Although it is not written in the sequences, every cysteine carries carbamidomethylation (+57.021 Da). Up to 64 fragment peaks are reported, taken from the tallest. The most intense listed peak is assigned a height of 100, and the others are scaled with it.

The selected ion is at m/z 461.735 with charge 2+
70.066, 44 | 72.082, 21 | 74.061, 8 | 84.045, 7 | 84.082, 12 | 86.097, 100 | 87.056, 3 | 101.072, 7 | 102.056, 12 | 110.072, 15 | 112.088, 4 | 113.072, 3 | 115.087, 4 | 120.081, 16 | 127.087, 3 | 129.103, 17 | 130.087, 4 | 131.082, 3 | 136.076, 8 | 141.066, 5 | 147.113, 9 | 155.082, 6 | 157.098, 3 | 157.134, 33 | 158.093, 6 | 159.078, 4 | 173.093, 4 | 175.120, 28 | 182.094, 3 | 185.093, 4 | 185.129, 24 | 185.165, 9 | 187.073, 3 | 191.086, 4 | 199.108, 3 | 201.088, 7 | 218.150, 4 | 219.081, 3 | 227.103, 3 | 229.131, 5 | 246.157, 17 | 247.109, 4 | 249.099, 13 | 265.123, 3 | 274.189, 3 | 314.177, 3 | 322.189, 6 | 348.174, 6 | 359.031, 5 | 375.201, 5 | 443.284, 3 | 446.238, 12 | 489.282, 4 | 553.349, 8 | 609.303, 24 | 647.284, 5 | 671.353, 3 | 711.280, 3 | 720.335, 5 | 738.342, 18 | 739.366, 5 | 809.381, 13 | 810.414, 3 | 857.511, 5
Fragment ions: 84.045 (immonium E-H2O) | 86.097 (immonium L/I) | 102.056 (immonium E) | 112.088 (immonium R-NH3) | 136.076 (immonium Y) | 157.134 (a2) | 158.093 (y1-NH3) | 173.093 (AE-CO internal) | 175.120 (y1) | 185.129 (b2) | 201.088 (AE internal) | 229.131 (y2-NH3) | 246.157 (y2) | 314.177 (b3) | 375.201 (y3) | 446.238 (y4) | 609.303 (y5) | 720.335 (y6-H2O) | 738.342 (y6) | 809.381 (y7)
Call: LAEYAEAR
Confidence: secure, 99%
PTMs: none | Cleavages seen: 7 of 7 | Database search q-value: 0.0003 | Residues whose order the peaks leave open: none

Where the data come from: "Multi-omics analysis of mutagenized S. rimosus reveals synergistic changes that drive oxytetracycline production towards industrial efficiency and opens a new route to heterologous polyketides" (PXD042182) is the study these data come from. Sample organism: Streptomyces rimosus subsp. rimosus. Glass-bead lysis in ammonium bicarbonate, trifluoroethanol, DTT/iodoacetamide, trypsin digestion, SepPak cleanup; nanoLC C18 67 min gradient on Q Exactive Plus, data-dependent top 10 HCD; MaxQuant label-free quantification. Conditions of this sample: material: cells. Digestion enzyme: trypsin. The peak lists were processed by MaxQuant, which moves fragments of known charge to their 1+ m/z.